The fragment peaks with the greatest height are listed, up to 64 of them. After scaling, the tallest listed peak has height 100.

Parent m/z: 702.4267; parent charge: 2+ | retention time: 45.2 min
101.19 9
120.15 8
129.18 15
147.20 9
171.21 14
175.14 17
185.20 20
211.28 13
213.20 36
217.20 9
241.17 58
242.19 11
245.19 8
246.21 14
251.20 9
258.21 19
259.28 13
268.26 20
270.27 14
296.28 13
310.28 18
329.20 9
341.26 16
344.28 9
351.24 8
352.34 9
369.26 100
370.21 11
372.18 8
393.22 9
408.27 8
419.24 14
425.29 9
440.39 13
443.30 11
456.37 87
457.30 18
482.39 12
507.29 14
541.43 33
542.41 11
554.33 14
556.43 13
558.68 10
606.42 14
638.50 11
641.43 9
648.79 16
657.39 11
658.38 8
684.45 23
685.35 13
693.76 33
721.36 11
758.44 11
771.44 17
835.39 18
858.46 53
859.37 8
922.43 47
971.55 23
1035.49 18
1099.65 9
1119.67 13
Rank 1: KRPLLQVEAPPR, 0.98
Theoretical neutral mass: 1402.8409 Da
Mass error: -1.4 ppm
Explained intensity: 23%
Backbone bonds with an ion: 6 of 11
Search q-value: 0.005
Precursor neutral mass: 1402.839 Da
Fragment ions:
101.19 9 a1
120.15 8 n/a
129.18 15 n/a
147.20 9 n/a
171.21 14 n/a
175.14 17 y1
185.20 20 n/a
211.28 13 n/a
213.20 36 n/a
217.20 9 n/a
241.17 58 n/a
242.19 11 n/a
245.19 8 n/a
246.21 14 n/a
251.20 9 n/a
258.21 19 n/a
259.28 13 n/a
268.26 20 b2-NH3
270.27 14 n/a
296.28 13 n/a
310.28 18 n/a
329.20 9 n/a
341.26 16 n/a
344.28 9 n/a
351.24 8 y3-H2O
352.34 9 n/a
369.26 100 y3
370.21 11 y3 iso1
372.18 8 n/a
393.22 9 n/a
408.27 8 n/a
419.24 14 n/a
425.29 9 n/a
440.39 13 y4
443.30 11 n/a
456.37 87 n/a
457.30 18 n/a
482.39 12 n/a
507.29 14 n/a
541.43 33 n/a
542.41 11 n/a
554.33 14 n/a
556.43 13 n/a
558.68 10 n/a
606.42 14 n/a
638.50 11 y11^2+
641.43 9 n/a
648.79 16 n/a
657.39 11 n/a
658.38 8 n/a
684.45 23 n/a
685.35 13 n/a
693.76 33 p-H2O^2+
721.36 11 n/a
758.44 11 n/a
771.44 17 n/a
835.39 18 b7
858.46 53 n/a
859.37 8 n/a
922.43 47 n/a
971.55 23 n/a
1035.49 18 b9
1099.65 9 n/a
1119.67 13 y10

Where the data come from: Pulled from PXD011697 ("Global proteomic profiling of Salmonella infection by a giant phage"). The sample comes from Salmonella phage SPN3US. Experimental condition: material: cells; medium: M9CA medium with glucose. Digestion was done with trypsin. Mass spectrometer: Orbitrap Fusion Lumos. Fragment masses are of low resolution, good to about 0.5 m/z.